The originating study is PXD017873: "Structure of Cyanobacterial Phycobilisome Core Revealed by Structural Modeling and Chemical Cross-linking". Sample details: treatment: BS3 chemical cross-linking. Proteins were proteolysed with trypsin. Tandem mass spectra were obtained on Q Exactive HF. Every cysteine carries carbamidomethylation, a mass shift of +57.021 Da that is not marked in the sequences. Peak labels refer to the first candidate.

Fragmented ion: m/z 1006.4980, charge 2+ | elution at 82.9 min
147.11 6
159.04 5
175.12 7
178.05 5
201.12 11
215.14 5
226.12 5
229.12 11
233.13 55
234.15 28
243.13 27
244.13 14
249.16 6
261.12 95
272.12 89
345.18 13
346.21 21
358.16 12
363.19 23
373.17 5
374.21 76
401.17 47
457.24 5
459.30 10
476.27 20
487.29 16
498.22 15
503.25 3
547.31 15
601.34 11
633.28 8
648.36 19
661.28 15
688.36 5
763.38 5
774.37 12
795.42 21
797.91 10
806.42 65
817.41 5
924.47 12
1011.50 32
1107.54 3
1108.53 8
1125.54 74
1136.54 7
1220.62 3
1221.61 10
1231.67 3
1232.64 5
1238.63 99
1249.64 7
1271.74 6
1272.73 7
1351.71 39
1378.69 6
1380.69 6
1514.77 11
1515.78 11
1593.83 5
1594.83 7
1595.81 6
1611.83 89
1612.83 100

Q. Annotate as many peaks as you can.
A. 147.11 y1, 159.04 b1, 215.14 int LE-28, 233.13 int PY-28, 234.15 y2, 243.13 int LE, 244.13 a2, 261.12 int PY, 272.12 b2, 345.18 y3-18, 363.19 y3, 373.17 a3, 374.21 int PYI, 401.17 b3, 476.27 y4, 487.29 int PYII, 498.22 b4, 503.25 int LEPY, 547.31 y5, 601.34 int PYIIN, 633.28 a5, 648.36 y6, 661.28 b5, 688.36 int PYIINS, 774.37 b6, 795.42 y7, 797.91 y14-17(2+), 806.42 y14(2+), 924.47 y8, 1011.50 y9, 1107.54 y10-18, 1108.53 y10-17, 1125.54 y10, 1220.62 y11-18, 1221.61 y11-17, 1238.63 y11, 1351.71 y12, 1514.77 y13, 1515.78 y13+i, 1593.83 y14-18, 1594.83 y14-18+i, 1611.83 y14, 1612.83 y14+i

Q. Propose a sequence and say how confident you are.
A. (carb)-DLEPYIINSEFTALESK
Estimated confidence: 0.90
Alternative assignments: -

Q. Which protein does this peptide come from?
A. Phycobiliprotein ApcE (apcE, Q55544), residues 750 to 766.